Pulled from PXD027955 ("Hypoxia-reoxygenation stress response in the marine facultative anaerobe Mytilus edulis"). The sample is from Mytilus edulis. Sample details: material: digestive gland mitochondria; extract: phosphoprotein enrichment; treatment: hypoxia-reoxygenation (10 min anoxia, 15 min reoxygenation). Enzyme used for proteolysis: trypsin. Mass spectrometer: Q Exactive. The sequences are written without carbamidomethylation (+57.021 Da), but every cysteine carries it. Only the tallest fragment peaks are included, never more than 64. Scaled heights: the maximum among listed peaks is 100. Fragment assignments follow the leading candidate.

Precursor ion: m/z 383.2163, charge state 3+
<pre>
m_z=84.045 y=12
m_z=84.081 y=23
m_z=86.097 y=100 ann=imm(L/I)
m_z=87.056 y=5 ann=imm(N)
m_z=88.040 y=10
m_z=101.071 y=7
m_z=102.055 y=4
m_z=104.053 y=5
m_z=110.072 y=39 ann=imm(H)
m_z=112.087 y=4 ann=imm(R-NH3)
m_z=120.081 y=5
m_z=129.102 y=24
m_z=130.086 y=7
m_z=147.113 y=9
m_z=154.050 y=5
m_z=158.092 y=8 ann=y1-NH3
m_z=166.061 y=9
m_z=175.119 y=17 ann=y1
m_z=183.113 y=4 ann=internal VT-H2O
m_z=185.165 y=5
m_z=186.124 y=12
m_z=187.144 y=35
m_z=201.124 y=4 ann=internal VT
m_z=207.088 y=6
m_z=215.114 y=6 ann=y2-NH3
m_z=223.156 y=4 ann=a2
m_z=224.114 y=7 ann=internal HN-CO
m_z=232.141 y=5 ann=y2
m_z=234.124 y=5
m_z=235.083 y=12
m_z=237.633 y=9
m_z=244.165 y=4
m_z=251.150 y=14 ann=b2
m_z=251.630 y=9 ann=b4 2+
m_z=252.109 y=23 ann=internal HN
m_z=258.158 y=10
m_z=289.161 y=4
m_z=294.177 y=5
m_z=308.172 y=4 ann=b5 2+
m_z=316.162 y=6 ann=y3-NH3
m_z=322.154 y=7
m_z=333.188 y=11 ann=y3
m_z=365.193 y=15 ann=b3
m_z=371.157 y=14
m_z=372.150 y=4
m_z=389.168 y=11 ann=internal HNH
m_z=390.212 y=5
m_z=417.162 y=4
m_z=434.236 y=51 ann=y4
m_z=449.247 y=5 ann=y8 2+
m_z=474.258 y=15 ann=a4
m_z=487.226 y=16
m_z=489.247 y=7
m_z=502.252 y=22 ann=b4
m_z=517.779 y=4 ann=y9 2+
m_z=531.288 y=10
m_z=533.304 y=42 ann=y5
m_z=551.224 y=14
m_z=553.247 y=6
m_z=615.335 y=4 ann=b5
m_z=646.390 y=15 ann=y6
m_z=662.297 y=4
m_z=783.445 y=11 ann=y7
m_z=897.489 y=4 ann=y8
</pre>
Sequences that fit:
  IHNHLVTTGR 99%
Modified residues: none
Formula: C49H82N18O14
Calculated monoisotopic mass: 1146.6258 Da
Cleavages seen: 9 of 9
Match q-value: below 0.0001
Precursor neutral mass: 1146.627 Da
Order taken from the database: none